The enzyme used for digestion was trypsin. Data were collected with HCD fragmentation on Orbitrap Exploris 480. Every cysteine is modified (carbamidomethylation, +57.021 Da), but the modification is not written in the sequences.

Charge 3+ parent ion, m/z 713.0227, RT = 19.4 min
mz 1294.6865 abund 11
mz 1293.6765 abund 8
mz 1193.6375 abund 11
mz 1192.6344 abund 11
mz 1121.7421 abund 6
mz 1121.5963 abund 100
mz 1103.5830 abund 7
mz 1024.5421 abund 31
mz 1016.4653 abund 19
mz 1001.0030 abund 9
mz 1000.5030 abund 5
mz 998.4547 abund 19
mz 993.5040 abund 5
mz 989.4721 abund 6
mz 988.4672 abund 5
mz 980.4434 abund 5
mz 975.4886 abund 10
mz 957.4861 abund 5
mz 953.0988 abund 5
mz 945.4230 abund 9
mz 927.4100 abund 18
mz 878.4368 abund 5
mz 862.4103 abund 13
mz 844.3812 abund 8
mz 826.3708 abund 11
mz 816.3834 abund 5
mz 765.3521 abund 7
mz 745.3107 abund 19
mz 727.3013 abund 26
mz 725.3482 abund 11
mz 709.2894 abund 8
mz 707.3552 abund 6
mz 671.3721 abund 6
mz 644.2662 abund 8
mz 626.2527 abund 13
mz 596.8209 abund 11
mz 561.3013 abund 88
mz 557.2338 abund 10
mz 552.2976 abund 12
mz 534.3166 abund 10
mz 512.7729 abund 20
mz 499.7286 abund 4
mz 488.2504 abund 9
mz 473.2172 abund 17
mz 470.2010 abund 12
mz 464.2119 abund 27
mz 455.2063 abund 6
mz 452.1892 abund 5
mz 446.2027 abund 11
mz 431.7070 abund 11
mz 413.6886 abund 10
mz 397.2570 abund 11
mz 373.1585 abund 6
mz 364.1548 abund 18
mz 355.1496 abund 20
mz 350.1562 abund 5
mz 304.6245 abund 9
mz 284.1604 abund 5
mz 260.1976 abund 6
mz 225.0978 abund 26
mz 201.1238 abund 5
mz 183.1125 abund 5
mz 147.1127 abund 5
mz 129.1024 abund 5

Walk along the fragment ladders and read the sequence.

The 3+ precursor ion, m/z 713.0227, has neutral mass 2136.046 Da.

y-ion ladder, read starting at the C-terminus, from H2O plus a proton (19.018):
y1 147.1127: +128.0949 = K
y2 260.1976: +113.0849 = L/I
y3 397.2570: +137.0594 = H
y4 534.3166: +137.0596 = H
y5 671.3721: +137.0555 = H
y? 1024.5421: +353.1700 = a gap (residues unknown)
y? 1121.5963: +97.0542 = P
y? 1192.6344: +71.0381 = A
y? 1293.6765: +101.0421 = T
Step from the final y ion to the whole peptide (MH+): 843.38 = a gap (residues unknown)

Stepping through the b ions from the N-terminus, beginning from a proton (1.007):
b2 225.0978: +224.0905 = possibly H + S
b? 470.2010: +245.1032 = possibly M + N
b? 557.2338: +87.0328 = S
b? 644.2662: +87.0324 = S
b? 745.3107: +101.0445 = T
b? 844.3812: +99.0705 = V
b? 945.4230: +101.0418 = T
b? 1016.4653: +71.0423 = A

What the steps support is [224.0905 Da][245.1032 Da]SSTVTAP[353.1700 Da]HHHLK; they leave the rest open. Read L as L or I.

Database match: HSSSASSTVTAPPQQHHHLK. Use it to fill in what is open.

224.0905 = HS (calculated 224.091)
245.1032 = SSA (calculated 245.101)
353.1700 = PQQ (calculated 353.170)
Total: 2136.046 Da calculated, 2136.046 Da from the precursor.

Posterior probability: 0.99
Ions assigned: y1+ 147.1127 | y2+ 260.1976 | y3+ 397.2570 | y4+ 534.3166 | y5+ 671.3721 | y8+ 1024.5421 | y8++ 512.7729 | y9+ 1121.5963 | y9++ 561.3013 | y10+ 1192.6344 | y10++ 596.8209 | y11+ 1293.6765 | y19++ 1000.5030 | b2+ 225.0978 | b5+ 470.2010 | b6+ 557.2338 | b7+ 644.2662 | b8+ 745.3107 | b8++ 373.1585 | b9+ 844.3812 | b10+ 945.4230 | b10++ 473.2172 | b11+ 1016.4653 | y1-H2O+ 129.1024 | b5-H2O+ 452.1892 | b7-H2O+ 626.2527 | b8-H2O+ 727.3013 | b8-H2O++ 364.1548 | b9-H2O+ 826.3708 | b9-H2O++ 413.6886 | b10-H2O+ 927.4100 | b10-H2O++ 464.2119 | b11-H2O+ 998.4547 | b11-H2O++ 499.7286 | a9+ 816.3834 | a11+ 988.4672 | precursor-NH3+++ 707.3552 | TV-H2O internal 183.1125 | TV internal 201.1238 | PPQQHH internal 725.3482 | PQQHHH internal 765.3521 | a11+ M+1 989.4721 | y19++ M+1 1001.0030 | y10+ M+1 1193.6375 | y11+ M+1 1294.6865